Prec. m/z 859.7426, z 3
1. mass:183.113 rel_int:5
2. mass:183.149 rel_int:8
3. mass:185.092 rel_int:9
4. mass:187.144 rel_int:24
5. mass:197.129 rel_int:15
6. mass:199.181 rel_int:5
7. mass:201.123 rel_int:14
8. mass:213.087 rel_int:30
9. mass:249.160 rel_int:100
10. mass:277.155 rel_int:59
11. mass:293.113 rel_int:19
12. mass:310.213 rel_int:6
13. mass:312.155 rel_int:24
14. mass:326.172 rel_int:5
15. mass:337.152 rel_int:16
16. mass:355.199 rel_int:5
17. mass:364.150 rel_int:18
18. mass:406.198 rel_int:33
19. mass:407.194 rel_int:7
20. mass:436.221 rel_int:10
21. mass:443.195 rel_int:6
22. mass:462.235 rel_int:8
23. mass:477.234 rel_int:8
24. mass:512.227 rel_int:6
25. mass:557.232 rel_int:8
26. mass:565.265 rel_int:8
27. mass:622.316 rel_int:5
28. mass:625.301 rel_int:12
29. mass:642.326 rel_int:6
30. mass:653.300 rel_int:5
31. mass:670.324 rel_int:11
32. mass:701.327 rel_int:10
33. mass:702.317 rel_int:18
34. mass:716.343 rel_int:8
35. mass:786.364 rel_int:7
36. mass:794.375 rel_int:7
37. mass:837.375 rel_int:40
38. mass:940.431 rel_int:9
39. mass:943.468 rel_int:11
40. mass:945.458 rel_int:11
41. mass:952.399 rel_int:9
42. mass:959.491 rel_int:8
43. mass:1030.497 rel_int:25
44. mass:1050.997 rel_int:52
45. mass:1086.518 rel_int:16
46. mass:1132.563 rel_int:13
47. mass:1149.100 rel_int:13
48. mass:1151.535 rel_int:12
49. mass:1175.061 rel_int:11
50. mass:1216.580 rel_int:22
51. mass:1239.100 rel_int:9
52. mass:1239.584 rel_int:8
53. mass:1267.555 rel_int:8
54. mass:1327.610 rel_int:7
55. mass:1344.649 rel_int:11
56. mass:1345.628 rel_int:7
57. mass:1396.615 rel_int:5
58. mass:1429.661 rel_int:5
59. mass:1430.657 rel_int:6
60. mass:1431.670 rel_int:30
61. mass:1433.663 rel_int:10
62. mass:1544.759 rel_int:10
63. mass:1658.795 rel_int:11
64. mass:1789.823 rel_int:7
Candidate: no confident match

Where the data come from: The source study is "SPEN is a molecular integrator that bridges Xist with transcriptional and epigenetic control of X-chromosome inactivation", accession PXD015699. organism=Mus musculus. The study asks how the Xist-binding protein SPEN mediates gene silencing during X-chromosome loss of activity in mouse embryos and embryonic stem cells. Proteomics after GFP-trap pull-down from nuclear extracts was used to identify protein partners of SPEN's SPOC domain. The sample: material: nuclear extract; extract: GFP-trap immunoprecipitate. Protease: trypsin. Fragmentation was carried out by HCD, with Q Exactive HF-X as the instrument.